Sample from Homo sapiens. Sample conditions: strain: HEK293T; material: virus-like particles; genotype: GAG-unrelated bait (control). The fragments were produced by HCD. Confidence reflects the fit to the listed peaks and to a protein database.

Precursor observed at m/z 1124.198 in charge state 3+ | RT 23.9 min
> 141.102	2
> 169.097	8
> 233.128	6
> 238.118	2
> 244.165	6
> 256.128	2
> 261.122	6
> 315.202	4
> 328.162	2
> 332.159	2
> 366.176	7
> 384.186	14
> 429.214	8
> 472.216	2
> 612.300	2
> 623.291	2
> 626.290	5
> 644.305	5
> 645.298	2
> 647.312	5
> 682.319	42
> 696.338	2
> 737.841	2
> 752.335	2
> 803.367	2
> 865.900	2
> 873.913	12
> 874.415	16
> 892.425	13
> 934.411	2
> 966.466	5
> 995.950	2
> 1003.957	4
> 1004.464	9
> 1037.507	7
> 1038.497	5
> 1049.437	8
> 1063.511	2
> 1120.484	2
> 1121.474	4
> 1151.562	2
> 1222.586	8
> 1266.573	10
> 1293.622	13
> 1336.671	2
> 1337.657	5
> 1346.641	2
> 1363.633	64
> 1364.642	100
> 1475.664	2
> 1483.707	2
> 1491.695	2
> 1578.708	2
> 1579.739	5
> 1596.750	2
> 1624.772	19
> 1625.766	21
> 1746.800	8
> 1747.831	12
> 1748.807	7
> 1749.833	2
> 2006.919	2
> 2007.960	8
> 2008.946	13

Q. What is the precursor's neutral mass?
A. 3369.572 Da, obtained as 3 × (m/z − 1.00728).

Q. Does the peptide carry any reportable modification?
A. No, nothing to report.

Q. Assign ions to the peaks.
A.
m/z 141.102: int. PA-CO
m/z 169.097: int. PA
m/z 233.128: int. PY-CO
m/z 238.118: int. PAS-H2O
m/z 244.165: y2
m/z 256.128: int. PAS
m/z 261.122: int. PY
m/z 315.202: y3
m/z 332.159: int. PAY
m/z 384.186: int. PASQ
m/z 429.214: int. PPAY
m/z 472.216: int. PPYN
m/z 623.291: b6
m/z 644.305: int. PYPASQ
m/z 647.312: b14^2+
m/z 682.319: y12^2+
m/z 737.841: y13-NH3^2+
m/z 752.335: b7
m/z 873.913: y16^2+
m/z 874.415: y8-H2O
m/z 892.425: y8
m/z 966.466: b9
m/z 995.950: b21-NH3^2+
m/z 1003.957: y18^2+
m/z 1004.464: b21^2+
m/z 1037.507: b10
m/z 1151.562: b12
m/z 1222.586: b13
m/z 1266.573: y11
m/z 1293.622: b14
m/z 1346.641: b15-H2O
m/z 1363.633: y12
m/z 1364.642: b15
m/z 1491.695: y13
m/z 1578.708: y14
m/z 1624.772: b17
m/z 1625.766: b17 isotope
m/z 1746.800: y16
m/z 2006.919: y18
m/z 2007.960: b21

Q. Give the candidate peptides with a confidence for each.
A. GPPAYHETLAGGAAAPYPASQPPYNPAYMDAPK (prob. 99%)

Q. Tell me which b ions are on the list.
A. b6, b7, b9, b10, b12, b13, b14, b15, b17 and b21.

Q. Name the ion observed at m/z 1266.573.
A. m/z: 1266.573 | Ion: y11 | Description: the last 11 residues (PYNPAYMDAPK), charge 1+

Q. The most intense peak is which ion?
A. Peak m/z 1364.642 -> b15: the first 15 residues (GPPAYHETLAGGAAA), charge 1+.